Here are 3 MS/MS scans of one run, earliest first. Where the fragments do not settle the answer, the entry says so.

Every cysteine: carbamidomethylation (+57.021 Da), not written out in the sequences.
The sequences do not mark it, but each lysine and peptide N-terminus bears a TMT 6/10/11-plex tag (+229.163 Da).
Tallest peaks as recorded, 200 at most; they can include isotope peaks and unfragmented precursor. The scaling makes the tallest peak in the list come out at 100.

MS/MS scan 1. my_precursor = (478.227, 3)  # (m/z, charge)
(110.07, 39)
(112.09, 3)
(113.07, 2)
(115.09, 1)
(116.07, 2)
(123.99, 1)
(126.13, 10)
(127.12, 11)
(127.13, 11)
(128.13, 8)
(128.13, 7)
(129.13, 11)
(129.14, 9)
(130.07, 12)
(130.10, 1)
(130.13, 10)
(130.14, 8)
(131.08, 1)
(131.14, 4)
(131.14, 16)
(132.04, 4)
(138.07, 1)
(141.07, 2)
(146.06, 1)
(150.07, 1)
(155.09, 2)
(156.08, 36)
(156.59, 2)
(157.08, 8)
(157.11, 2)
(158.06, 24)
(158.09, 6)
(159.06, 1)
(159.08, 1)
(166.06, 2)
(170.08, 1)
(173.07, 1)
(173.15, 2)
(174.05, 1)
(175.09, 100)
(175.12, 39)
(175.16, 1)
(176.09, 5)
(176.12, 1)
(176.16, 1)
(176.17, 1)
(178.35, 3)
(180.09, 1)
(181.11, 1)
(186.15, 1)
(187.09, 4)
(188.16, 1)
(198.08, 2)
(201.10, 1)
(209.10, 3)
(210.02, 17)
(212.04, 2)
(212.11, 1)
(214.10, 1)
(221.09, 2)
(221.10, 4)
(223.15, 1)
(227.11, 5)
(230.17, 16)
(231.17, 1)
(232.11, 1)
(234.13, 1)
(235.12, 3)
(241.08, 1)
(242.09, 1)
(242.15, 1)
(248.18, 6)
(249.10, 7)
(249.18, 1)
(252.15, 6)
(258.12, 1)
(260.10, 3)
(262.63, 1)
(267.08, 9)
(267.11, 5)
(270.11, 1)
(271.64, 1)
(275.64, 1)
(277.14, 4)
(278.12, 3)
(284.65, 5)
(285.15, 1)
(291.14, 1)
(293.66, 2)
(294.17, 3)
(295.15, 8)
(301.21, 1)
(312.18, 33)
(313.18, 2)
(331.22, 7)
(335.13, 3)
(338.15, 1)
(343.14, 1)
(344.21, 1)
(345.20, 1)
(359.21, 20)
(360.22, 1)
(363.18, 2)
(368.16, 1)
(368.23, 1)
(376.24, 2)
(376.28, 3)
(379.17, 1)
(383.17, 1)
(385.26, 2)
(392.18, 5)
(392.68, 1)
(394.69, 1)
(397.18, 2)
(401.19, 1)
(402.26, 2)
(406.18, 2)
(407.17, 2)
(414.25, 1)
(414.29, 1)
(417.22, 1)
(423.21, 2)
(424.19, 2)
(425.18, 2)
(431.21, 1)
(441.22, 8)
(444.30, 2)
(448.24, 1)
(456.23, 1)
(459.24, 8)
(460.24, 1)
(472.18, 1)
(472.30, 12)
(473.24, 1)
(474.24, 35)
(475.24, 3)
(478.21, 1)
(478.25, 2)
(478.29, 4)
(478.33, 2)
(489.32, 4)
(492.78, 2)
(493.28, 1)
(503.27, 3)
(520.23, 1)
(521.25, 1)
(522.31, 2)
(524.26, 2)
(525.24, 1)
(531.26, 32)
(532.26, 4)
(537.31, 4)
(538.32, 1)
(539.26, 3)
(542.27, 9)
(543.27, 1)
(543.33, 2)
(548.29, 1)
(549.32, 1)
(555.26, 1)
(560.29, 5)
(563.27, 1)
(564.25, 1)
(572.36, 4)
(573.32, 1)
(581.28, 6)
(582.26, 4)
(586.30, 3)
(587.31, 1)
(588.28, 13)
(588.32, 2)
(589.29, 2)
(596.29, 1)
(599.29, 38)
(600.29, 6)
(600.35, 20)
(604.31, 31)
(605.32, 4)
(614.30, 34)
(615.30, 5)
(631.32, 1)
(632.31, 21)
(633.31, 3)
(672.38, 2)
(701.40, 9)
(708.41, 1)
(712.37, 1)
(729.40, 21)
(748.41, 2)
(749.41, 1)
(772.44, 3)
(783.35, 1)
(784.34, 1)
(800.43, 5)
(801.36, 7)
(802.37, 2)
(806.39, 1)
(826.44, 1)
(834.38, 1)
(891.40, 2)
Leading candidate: EDGTW(+15.99)GTEHR (confidence 90%)
Mods: oxidation on W5; Theoretical neutral mass: 1431.6582 Da; Share of listed intensity explained: 54%; Protein match: Galectin-1 (Lgals1, P16045)
Peak annotations: 110.07: imm. H | 112.09: imm. R-NH3 | 126.13: reporter ion | 127.12: reporter ion | 127.13: reporter ion | 128.13: reporter ion | 128.13: reporter ion | 129.13: reporter ion | 129.14: reporter ion | 130.13: reporter ion | 130.14: reporter ion | 131.08: int. GT-CO | 131.14: reporter ion | 131.14: reporter ion | 141.07: int. GT-H2O | 156.59: y_2(2+) | 157.11: y_1-H2O | 158.09: y_1-NH3 | 159.08: int. GT | 175.12: y_1 | 176.12: y_1+i | 212.11: y_3-H2O(2+) | 230.17: tag ion | 231.17: tag ion+i | 232.11: int. W(+15.99)G-CO | 249.10: int. EH-H2O | 260.10: int. W(+15.99)G | 262.63: y_4-H2O(2+) | 267.11: int. EH | 271.64: y_4(2+) | 291.14: y_5-H2O(2+) | 294.17: y_2-H2O | 295.15: y_2-NH3 | 312.18: y_2 | 313.18: y_2+i | 331.22: a_1 | 359.21: b_1 | 360.22: b_1+i | 368.16: int. TEH | 392.18: y_6-H2O(2+) | 392.68: y_6-H2O(2+)+i | 401.19: y_6(2+) | 423.21: y_3-H2O | 424.19: y_3-NH3 | 425.18: int. GTEH | 441.22: y_3 | 456.23: b_2-H2O | 474.24: b_2 | 475.24: b_2+i | 503.27: a_3 | 524.26: y_4-H2O | 525.24: y_4-NH3 | 531.26: b_3 | 532.26: b_3+i | 542.27: y_4 | 543.27: y_4+i | 581.28: y_5-H2O | 582.26: y_5-NH3 | 599.29: y_5 | 600.29: y_5+i | 604.31: a_4 | 605.32: a_4+i | 614.30: b_4-H2O | 615.30: b_4-H2O+i | 632.31: b_4 | 633.31: b_4+i | 783.35: y_6-H2O | 784.34: y_6-NH3 | 801.36: y_6 | 802.37: y_6+i | 806.39: a_5 | 834.38: b_5 | 891.40: b_6

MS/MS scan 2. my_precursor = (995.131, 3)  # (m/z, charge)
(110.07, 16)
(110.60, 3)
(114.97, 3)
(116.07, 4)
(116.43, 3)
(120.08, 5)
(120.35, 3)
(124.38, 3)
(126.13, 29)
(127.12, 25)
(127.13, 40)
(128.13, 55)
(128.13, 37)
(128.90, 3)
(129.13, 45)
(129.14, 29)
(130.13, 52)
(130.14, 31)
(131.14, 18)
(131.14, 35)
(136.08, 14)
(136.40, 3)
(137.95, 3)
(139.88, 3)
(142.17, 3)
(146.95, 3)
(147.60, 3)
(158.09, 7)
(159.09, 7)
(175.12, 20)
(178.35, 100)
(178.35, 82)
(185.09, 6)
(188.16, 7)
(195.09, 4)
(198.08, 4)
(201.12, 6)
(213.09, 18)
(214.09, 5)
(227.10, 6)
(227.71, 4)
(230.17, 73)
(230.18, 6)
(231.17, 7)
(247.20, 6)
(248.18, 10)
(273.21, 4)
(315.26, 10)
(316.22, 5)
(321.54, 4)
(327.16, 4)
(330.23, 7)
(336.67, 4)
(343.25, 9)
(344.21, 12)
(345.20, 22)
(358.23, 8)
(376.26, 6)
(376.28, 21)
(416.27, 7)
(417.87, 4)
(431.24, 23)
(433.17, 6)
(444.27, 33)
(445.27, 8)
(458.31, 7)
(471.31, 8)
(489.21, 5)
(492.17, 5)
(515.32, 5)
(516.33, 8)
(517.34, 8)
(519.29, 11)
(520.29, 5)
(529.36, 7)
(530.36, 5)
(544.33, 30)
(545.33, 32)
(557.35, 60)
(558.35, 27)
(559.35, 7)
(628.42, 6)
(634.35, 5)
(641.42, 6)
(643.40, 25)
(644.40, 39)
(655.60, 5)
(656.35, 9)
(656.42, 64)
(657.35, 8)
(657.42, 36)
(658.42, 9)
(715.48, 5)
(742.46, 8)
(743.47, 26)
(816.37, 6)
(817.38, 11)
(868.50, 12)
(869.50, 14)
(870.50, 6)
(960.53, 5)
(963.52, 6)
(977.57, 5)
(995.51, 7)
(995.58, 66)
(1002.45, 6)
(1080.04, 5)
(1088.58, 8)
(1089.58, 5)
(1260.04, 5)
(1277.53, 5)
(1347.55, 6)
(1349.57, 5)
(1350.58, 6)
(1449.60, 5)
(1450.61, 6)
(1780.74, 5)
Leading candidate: DVLVPDYGMSNLTACN(+0.98)WCHGTSVR with an M+1 precursor (confidence 70%); else DVLVPDYGMSN(+0.98)LTACNWCHGTSVR with an M+1 precursor (confidence 10%); else DVLVPDYGMSNLTACNWCHGTSVR with an M+2 precursor (confidence 10%)
The extra dalton could be deamidation or an isotope peak.
Protein match: Deubiquitinating protein VCPIP1 (VCPIP1, Q96JH7)
Peak annotations under the best match: 110.07: imm. H | 126.13: reporter ion | 127.12: reporter ion | 127.13: reporter ion | 128.13: reporter ion | 128.13: reporter ion | 129.13: reporter ion | 129.14: reporter ion | 130.13: reporter ion | 130.14: reporter ion | 131.14: reporter ion | 131.14: reporter ion | 136.08: imm. Y | 158.09: y_1-NH3 | 159.09: imm. W | 175.12: y_1 | 230.17: tag ion | 231.17: tag ion+i | 345.20: b_1 | 416.27: a_2 | 433.17: int. PDYG | 444.27: b_2 | 445.27: b_2+i | 519.29: y_5 | 520.29: y_5+i | 529.36: a_3 | 530.36: a_3+i | 557.35: b_3 | 558.35: b_3+i | 559.35: b_3+2i | 628.42: a_4 | 656.35: y_6 | 656.42: b_4 | 657.35: y_6+i | 657.42: b_4+i | 658.42: b_4+2i | 816.37: y_7 | 817.38: y_7+i | 868.50: b_6 | 869.50: b_6+i | 870.50: b_6+2i | 1002.45: y_8 | 1088.58: b_8 | 1089.58: b_8+i | 1449.60: y_12 | 1450.61: y_12+i

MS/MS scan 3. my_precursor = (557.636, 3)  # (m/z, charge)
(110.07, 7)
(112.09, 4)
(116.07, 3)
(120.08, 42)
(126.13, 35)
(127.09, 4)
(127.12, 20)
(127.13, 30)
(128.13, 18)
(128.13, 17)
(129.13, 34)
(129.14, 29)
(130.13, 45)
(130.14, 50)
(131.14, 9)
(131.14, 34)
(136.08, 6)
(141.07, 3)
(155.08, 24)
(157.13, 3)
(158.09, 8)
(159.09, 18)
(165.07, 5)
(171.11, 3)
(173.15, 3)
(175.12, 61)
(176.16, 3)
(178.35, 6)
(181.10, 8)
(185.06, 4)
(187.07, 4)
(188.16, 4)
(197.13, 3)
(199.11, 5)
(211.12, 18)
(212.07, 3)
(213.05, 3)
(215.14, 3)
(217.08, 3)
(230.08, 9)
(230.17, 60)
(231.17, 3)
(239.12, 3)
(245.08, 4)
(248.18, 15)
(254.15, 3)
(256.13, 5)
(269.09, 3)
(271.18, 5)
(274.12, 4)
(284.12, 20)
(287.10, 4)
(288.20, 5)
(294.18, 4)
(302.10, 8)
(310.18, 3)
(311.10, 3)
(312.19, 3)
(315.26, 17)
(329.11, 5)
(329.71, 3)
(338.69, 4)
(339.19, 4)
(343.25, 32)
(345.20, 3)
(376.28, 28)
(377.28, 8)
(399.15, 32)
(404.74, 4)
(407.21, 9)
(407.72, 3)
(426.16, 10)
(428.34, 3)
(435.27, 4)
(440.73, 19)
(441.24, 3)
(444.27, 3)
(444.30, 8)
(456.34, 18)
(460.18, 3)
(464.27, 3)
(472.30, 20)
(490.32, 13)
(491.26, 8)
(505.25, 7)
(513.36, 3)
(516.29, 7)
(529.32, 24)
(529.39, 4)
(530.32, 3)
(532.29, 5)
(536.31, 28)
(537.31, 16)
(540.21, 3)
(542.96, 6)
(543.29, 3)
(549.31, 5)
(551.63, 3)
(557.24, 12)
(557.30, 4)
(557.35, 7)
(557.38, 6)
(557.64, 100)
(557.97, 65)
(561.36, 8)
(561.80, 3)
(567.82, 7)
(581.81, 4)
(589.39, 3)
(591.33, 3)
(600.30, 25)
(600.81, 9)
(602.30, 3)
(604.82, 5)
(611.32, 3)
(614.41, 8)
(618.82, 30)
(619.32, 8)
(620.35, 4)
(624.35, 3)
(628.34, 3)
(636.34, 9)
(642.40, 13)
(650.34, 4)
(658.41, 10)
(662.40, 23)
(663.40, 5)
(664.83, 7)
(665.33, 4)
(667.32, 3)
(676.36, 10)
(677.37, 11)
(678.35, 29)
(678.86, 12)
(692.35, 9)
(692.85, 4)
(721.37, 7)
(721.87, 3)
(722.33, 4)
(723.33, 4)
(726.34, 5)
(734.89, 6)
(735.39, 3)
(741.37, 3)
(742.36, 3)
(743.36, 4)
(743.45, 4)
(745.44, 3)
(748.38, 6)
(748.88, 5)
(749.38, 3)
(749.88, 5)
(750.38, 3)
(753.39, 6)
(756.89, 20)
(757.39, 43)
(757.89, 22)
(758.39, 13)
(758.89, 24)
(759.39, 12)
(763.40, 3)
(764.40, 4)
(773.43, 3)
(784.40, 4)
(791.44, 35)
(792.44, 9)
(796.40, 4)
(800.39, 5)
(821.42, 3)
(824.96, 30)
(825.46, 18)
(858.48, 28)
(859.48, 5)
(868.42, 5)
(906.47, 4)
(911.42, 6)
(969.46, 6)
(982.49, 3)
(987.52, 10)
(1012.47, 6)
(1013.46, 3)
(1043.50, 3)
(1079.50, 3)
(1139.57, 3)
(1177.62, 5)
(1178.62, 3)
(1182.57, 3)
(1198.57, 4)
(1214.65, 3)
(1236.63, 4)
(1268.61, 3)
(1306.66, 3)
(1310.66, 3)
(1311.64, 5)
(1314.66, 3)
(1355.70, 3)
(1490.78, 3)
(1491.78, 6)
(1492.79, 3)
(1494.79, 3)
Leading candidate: LEGLTDEINFLR, carrying a sodium ion in place of a proton (+21.982 Da) at an undetermined site (confidence 90%)
Peak annotations: 112.09: imm. R-NH3 | 120.08: imm. F | 126.13: reporter ion | 127.12: reporter ion | 127.13: reporter ion | 128.13: reporter ion | 128.13: reporter ion | 129.13: reporter ion | 129.14: reporter ion | 130.13: reporter ion | 130.14: reporter ion | 131.14: reporter ion | 131.14: reporter ion | 158.09: y_1-NH3 | 175.12: y_1 | 230.17: tag ion | 231.17: tag ion+i | 271.18: y_2-NH3 | 288.20: y_2 | 315.26: a_1 | 343.25: b_1 | 435.27: y_3 | 444.30: a_2 | 472.30: b_2 | 529.32: b_3 | 530.32: b_3+i | 532.29: y_4-NH3 | 549.31: y_4 | 551.63: prec-H2O(3+) | 557.64: prec(3+) | 557.97: prec(3+)+i | 600.30: y_10(2+) | 600.81: y_10(2+)+i | 614.41: a_4 | 642.40: b_4 | 662.40: y_5 | 663.40: y_5+i | 664.83: y_11(2+) | 665.33: y_11(2+)+i | 743.45: b_5 | 773.43: y_6-H2O | 791.44: y_6 | 792.44: y_6+i | 911.42: y_7-NH3 | 1012.47: y_8-NH3 | 1182.57: y_10-NH3 | 1236.63: b_9

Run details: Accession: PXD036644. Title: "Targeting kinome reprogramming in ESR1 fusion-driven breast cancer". Organisms in this study: Homo sapiens and Mus musculus. The protease here was trypsin. Mass spectrometer: LTQ Orbitrap. Fragmentation method: HCD.